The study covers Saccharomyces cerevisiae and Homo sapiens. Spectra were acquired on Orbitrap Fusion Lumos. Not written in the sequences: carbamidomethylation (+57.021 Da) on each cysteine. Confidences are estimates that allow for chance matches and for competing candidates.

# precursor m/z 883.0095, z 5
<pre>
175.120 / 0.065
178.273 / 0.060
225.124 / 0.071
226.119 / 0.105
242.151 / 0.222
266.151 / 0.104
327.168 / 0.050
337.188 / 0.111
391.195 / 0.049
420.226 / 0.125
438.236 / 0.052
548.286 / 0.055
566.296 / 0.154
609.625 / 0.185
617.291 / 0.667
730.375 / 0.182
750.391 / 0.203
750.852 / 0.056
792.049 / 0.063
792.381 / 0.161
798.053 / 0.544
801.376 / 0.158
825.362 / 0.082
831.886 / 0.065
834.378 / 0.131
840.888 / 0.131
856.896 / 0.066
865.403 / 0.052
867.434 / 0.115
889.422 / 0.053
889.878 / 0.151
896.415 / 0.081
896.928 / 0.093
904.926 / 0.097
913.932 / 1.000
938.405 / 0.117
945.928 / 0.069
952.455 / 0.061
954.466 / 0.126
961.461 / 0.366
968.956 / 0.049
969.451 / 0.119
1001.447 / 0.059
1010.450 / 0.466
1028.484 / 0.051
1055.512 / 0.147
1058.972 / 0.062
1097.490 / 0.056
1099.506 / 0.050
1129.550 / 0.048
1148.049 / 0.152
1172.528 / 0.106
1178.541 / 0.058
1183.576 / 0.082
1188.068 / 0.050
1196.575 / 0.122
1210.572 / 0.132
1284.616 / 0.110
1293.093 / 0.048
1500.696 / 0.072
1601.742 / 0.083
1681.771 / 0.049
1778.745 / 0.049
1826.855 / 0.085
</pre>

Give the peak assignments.
175.120 [y1], 391.195 [y3], 617.291 [y5], 730.375 [y6], 867.434 [y7], 954.466 [y8], 1055.512 [y9], 1183.576 [y10], 1284.616 [y11], 1500.696 [y13], 750.852 [y13^2+], 1601.742 [y14], 801.376 [y14^2+], 865.403 [y15^2+], 1826.855 [y16], 913.932 [y16^2+], 609.625 [y16^3+], 1028.484 [y18^2+], 1148.049 [y21^2+], 1196.575 [y22^2+], 798.053 [y22^3+], 242.151 [b2], 945.928 [b16^2+], 1010.450 [b17^2+], 1058.972 [b18^2+], 1178.541 [b21^2+], 1293.093 [b23^2+], 856.896 [y15-17^2+], 904.926 [y16-18^2+], 968.956 [y17-18^2+], 969.451 [y17-17^2+], 1188.068 [y22-17^2+], 225.124 [b2-17], 750.391 [b7-98], 961.461 [b17-98^2+], 1001.447 [b17-18^2+], 1129.550 [b21-98^2+], 226.119 [int. QP], 266.151 [int. PPA], 327.168 [int. TQP], 337.188 [int. PPAA], 438.236 [int. PPAAT], 566.296 [int. PPAATQ]

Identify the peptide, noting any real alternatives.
{"LQPERGS(ph)PKKCEAEEAEPPAATQPQTSETQTSHLPESER": "99%"}

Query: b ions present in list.
b2, b16, b17, b18, b21 and b23.

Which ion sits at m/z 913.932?
What appears at m/z 913.932 is y16^2+, namely the last 16 residues (PQTSETQTSHLPESER), charge 2+.